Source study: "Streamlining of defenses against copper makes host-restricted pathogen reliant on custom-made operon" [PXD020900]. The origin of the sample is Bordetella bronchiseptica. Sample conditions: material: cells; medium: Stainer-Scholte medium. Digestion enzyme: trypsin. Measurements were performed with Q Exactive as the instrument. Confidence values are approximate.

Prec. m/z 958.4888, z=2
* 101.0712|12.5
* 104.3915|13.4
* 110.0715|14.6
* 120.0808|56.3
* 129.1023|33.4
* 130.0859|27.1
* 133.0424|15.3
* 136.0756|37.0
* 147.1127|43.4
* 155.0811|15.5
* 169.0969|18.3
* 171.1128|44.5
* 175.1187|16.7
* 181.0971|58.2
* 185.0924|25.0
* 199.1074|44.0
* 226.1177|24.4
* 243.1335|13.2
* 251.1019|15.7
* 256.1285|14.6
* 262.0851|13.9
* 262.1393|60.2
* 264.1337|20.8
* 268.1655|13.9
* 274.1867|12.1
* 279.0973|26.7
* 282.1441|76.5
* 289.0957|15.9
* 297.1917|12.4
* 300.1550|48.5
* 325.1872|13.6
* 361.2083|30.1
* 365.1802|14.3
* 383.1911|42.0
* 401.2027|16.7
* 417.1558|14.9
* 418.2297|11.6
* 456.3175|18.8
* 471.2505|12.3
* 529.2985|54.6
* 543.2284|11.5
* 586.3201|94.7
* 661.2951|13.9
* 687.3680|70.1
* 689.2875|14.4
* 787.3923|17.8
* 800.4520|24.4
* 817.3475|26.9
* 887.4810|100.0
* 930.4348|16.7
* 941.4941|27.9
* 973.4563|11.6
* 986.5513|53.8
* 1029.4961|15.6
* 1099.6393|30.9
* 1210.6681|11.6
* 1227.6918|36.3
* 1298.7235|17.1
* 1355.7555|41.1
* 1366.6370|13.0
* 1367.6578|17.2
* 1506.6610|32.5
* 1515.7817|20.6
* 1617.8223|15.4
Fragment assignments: 887.4810 is y9; 586.3201 is y6; 282.1441 is b3-H2O; 687.3680 is y7; 262.1393 is y2; 181.0971 is b2-H2O; 529.2985 is y5; 986.5513 is y10; 300.1550 is b3; 171.1128 is a2; 199.1074 is b2; 147.1127 is y1; 383.1911 is b4-H2O; 1355.7555 is y14; 1227.6918 is y12; 129.1023 is y1-H2O; 1099.6393 is y11; 361.2083 is y3; 130.0859 is y1-NH3; 817.3475 is b8; 226.1177 is GPA internal; 800.4520 is y8; 1515.7817 is y15; 169.0969 is PA internal; 1298.7235 is y13; 401.2027 is b4; 930.4348 is b9; 289.0957 is C[Carbamidomethyl]GA internal; 1029.4961 is b10; 155.0811 is GP internal; 133.0424 is immonium C(cam); 417.1558 is C[Carbamidomethyl]GAQ internal; 256.1285 is TGP internal; 689.2875 is b7; 262.0851 is TC[Carbamidomethyl] internal; 268.1655 is PAV internal; 661.2951 is a7; 325.1872 is GPAV internal; 101.0712 is immonium Q; 1210.6681 is y12-NH3; 543.2284 is b5-H2O
Top candidate: PTTTC[Carbamidomethyl]GAQLVSLTGPAVDK (prob. 99%)
Modified residues: carbamidomethylation on C5
Formula: C81H138N22O29S
Precursor error: -4.7 ppm
Matched intensity: 75%
Cleavages seen: 16 of 18
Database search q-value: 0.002
Species: Bordetella bronchiseptica
Specificity: one end was not made by the enzyme
Residues whose order the peaks leave open: P1-T2, P15-A16